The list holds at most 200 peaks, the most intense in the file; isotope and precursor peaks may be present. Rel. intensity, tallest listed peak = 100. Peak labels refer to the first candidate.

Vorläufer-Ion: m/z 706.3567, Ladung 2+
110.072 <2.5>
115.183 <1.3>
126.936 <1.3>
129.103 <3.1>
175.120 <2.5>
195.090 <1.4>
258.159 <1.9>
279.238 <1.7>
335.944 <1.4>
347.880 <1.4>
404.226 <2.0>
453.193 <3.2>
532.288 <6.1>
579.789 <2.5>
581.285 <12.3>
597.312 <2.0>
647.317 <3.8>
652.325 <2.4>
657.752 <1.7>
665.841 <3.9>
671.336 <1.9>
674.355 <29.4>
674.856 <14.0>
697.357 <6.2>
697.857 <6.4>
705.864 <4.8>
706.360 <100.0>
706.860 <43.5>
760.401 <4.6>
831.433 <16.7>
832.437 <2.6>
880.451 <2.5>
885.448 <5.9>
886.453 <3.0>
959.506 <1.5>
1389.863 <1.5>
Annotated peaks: 175.120 y1+ +R | 404.226 y4+ +SAA | 532.288 y5+ +Q | 647.317 y6+ +D | 760.401 y7+ +L | 831.433 y8+ +A | 597.312 y11++ +D(-18.01)HK | 453.193 b4+ | 581.285 b5+ +K | 652.325 b6+ +A | 880.451 b8+ +LD | 697.357 parent-H2O++ | 697.857 parent-NH3++ | 706.360 parent++ | 110.072 immonium H | 706.860 parent++ isotope | 832.437 y8+ isotope
Best match: AFD(-18.01)HKALDQSAAR (probable)
Calculated mass: 1410.7004 Da
Precursor error: -1.1 ppm
Intensity explained: 72%
Bond coverage: 8 of 12
Species: Acididesulfobacillus acetoxydans
Observed mass: 1410.699 Da
Residues the ladder does not order: A1-F2, D3-H4, S10-A12

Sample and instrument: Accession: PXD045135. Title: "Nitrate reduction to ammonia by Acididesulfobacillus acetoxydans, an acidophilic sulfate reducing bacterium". Derived from Acididesulfobacillus acetoxydans. Sample details: strain: DSM 29876; material: cells; medium: anoxic basal medium with glycerol and yeast extract; time: mid-exponential phase; treatment: sulfate as electron acceptor (20 mM sulfate). Enzyme: trypsin. Fragmentation was carried out by HCD, with Orbitrap Exploris 480 as the instrument.